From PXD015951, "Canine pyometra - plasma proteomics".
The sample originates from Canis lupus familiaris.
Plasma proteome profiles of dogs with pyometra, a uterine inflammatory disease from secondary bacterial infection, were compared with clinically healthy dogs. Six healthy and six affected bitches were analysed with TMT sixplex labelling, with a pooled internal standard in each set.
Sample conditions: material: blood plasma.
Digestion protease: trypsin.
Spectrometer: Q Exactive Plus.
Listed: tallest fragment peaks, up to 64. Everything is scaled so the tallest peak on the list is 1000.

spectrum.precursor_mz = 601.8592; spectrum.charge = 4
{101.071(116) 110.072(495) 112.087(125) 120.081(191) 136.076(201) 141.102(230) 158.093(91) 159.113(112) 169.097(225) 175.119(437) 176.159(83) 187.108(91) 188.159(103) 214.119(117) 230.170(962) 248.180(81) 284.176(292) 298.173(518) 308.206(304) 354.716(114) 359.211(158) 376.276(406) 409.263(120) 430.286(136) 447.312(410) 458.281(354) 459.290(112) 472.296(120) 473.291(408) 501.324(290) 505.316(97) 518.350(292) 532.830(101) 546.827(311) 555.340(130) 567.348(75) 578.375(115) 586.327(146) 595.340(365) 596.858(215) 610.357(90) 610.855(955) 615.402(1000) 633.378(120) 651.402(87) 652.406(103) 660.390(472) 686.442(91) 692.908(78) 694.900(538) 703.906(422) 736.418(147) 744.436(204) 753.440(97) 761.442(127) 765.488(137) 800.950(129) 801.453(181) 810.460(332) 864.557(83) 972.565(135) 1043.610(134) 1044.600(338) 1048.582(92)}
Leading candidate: [TMT6plex]-K[TMT6plex]TEQFQVSVNVAPAAK[TMT6plex]
Assignment confidence: 99%
Next best: n/a
PTMs: a TMT 6/10/11-plex tag on the N-terminus, a TMT 6/10/11-plex tag on K1 and a TMT 6/10/11-plex tag on K16 | Molecular formula: C100[13C]12H185N24[15N]3O30 | Calculated mass: 2403.4094 Da | Precursor error: -0.7 ppm | Bonds covered: 13 of 15 | Protein: Inter-alpha-trypsin inhibitor heavy chain 4 (ITIH4, A0A8C0M760) | Order not shown by the fragments: K1-E3
Annotated peaks: imm Q at 101.07 | imm F at 120.08 | internal-AP-CO at 141.10 | internal-VS-CO at 159.11 | internal-AP at 169.10 | internal-VS at 187.11 | internal-VN at 214.12 | tag ion at 230.17 | y4++ at 308.21 | y1 at 376.28 | b3++ at 409.26 | y2-NH3 at 430.29 | y2 at 447.31 | b4++ at 473.29 | y3-NH3 at 501.32 | y3 at 518.35 | b5++ at 546.83 | b6++ at 610.86 | y4 at 615.40 | b7++ at 660.39 | y5 at 686.44 | b8-H2O++ at 694.90 | b8++ at 703.91 | b9-H2O++ at 744.44 | b9++ at 753.44 | b10-H2O++ at 801.45 | b10++ at 810.46